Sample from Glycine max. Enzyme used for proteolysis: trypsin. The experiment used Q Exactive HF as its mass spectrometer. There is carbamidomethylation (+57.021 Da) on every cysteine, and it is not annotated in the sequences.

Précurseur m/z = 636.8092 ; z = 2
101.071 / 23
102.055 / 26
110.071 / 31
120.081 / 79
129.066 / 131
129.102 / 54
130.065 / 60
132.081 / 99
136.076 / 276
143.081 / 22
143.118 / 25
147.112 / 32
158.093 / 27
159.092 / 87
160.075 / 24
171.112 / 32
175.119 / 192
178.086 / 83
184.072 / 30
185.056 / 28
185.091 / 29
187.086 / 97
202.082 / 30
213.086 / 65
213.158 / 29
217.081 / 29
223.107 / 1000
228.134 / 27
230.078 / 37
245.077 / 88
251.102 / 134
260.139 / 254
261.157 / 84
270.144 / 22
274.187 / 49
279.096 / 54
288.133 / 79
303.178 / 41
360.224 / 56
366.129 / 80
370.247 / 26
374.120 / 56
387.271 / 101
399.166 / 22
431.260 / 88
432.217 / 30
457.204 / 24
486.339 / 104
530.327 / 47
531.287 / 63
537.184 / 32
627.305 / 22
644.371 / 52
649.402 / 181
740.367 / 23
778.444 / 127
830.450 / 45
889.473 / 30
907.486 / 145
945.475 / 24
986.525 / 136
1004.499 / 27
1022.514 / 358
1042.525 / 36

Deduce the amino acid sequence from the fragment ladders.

Charge 2+ and m/z 636.8092 put the neutral mass of the precursor at 1271.604 Da.

y ions: C-terminus first, starting mass water plus a proton (19.018):
y1 175.119: +156.101 = R
y2 274.187: +99.068 = V
y3 387.271: +113.084 = L/I
y4 486.339: +99.068 = V
y5 649.402: +163.063 = Y
y6 778.444: +129.042 = E
y7 907.486: +129.042 = E
y8 1022.514: +115.028 = D
From the last y ion to the whole peptide (MH+): 250.10 = a gap (could be S + Y, in either order)

Reading the b ions from the N-terminus, with a proton (1.007) as the start:
b2 251.102: +250.095 = a gap (could be S + Y, in either order)
b3 366.129: +115.027 = D

Sequence with mass gaps: <250.095>DEEYVLVR. Each L may be isoleucine.

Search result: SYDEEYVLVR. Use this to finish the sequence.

250.095: SY, 250.095 by calculation
Peptide mass: 1271.603 Da (calculated).

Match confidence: confident
Identified fragments:
  102.055 imm E
  136.076 imm Y
  158.093 y1-NH3
  175.119 y1
  213.158 int VL
  217.081 int DE-CO
  223.107 a2
  245.077 int DE
  251.102 b2
  274.187 y2
  279.096 int YD
  366.129 b3
  370.247 y3-NH3
  374.120 int DEE
  387.271 y3
  486.339 y4
  537.184 int YDEE
  649.402 y5
  778.444 y6
  889.473 y7-H2O
  907.486 y7
  1004.499 y8-H2O
  1022.514 y8